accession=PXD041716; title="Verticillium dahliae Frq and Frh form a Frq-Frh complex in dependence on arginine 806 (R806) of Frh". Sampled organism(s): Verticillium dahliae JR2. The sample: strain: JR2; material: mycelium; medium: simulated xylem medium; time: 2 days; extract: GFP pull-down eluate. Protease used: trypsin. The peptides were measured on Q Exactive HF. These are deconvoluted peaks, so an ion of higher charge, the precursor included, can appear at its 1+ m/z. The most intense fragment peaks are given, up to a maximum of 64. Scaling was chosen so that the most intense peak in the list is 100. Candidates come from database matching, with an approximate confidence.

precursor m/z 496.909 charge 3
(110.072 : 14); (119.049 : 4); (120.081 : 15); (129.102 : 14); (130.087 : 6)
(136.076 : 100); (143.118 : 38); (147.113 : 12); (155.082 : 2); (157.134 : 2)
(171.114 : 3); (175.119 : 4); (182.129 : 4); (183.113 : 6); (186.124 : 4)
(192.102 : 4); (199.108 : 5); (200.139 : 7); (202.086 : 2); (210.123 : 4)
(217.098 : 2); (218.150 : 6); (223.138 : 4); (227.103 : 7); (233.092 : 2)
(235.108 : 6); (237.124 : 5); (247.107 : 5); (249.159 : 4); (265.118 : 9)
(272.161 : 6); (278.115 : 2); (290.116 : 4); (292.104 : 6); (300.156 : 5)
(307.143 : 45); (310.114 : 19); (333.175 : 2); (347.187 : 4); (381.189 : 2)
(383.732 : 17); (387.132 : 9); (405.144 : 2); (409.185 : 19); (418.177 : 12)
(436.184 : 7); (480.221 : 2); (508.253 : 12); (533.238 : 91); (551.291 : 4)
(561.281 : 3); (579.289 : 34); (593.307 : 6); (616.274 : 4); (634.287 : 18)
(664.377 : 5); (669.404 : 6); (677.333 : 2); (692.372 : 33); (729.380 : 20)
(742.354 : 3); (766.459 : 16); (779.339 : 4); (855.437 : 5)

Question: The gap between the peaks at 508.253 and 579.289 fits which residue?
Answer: The gap comes to 71.036. The residue that fits is alanine (A), residue mass 71.037.

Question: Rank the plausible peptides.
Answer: GDHVVALYTPEC(cam)K
Posterior probability: 99%

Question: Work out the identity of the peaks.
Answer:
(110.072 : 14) imm. H; (119.049 : 4) unassigned; (120.081 : 15) unassigned; (129.102 : 14) y1-H2O; (130.087 : 6) y1-NH3
(136.076 : 100) imm. Y; (143.118 : 38) int VA-CO; (147.113 : 12) y1; (155.082 : 2) unassigned; (157.134 : 2) unassigned
(171.114 : 3) int VA; (175.119 : 4) unassigned; (182.129 : 4) unassigned; (183.113 : 6) unassigned; (186.124 : 4) unassigned
(192.102 : 4) unassigned; (199.108 : 5) int TP; (200.139 : 7) unassigned; (202.086 : 2) unassigned; (210.123 : 4) unassigned
(217.098 : 2) unassigned; (218.150 : 6) unassigned; (223.138 : 4) unassigned; (227.103 : 7) int PE; (233.092 : 2) unassigned
(235.108 : 6) unassigned; (237.124 : 5) int YT-CO; (247.107 : 5) int YT-H2O; (249.159 : 4) unassigned; (265.118 : 9) int YT
(272.161 : 6) unassigned; (278.115 : 2) unassigned; (290.116 : 4) y2-NH3; (292.104 : 6) b3-H2O; (300.156 : 5) unassigned
(307.143 : 45) y2; (310.114 : 19) b3; (333.175 : 2) unassigned; (347.187 : 4) unassigned; (381.189 : 2) a4
(383.732 : 17) unassigned; (387.132 : 9) int PEC(cam); (405.144 : 2) unassigned; (409.185 : 19) b4; (418.177 : 12) y3-H2O
(436.184 : 7) y3; (480.221 : 2) unassigned; (508.253 : 12) b5; (533.238 : 91) y4; (551.291 : 4) a6
(561.281 : 3) b6-H2O; (579.289 : 34) b6; (593.307 : 6) unassigned; (616.274 : 4) y5-H2O; (634.287 : 18) y5
(664.377 : 5) a7; (669.404 : 6) unassigned; (677.333 : 2) unassigned; (692.372 : 33) b7; (729.380 : 20) unassigned
(742.354 : 3) unassigned; (766.459 : 16) unassigned; (779.339 : 4) y6-H2O; (855.437 : 5) b8